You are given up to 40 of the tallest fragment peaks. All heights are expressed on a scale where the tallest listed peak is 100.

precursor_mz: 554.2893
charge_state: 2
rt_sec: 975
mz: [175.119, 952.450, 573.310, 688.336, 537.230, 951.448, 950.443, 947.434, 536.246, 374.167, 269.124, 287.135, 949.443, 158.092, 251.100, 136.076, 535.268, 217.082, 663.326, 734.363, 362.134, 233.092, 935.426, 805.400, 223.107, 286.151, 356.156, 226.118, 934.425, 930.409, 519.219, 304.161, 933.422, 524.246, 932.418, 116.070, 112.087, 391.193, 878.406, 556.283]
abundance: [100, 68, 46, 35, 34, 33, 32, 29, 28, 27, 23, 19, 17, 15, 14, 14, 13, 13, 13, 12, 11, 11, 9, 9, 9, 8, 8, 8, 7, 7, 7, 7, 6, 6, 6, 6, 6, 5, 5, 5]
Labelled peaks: 112.087 = immonium R-NH3 | 158.092 = y1-NH3 | 175.119 = y1 | 286.151 = y2-NH3 | 535.268 = b2 | 556.283 = y5-NH3 | 573.310 = y5 | 663.326 = b3 | 688.336 = y6 | 734.363 = b4 | 805.400 = b5
Rank 1: (+304.21)-DDQAAQR (confidence 99%)
Error: -0.0 ppm; Matched intensity: 36%; Bonds covered: 6 of 6; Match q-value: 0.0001; Protein: Dehydrogenase/reductase SDR family member 13 (Dhrs13, Q5SS80); Position in protein: 296-302; Organism: Mus musculus; Precursor neutral mass: 1106.564 Da

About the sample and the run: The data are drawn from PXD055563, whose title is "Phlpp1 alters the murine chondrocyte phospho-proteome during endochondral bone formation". The sample material stems from Mus musculus. Recorded for this sample: material: chondrocytes; extract: total protein (unenriched); fraction: 04. Proteolysis: trypsin. Data acquired on Orbitrap Fusion Lumos.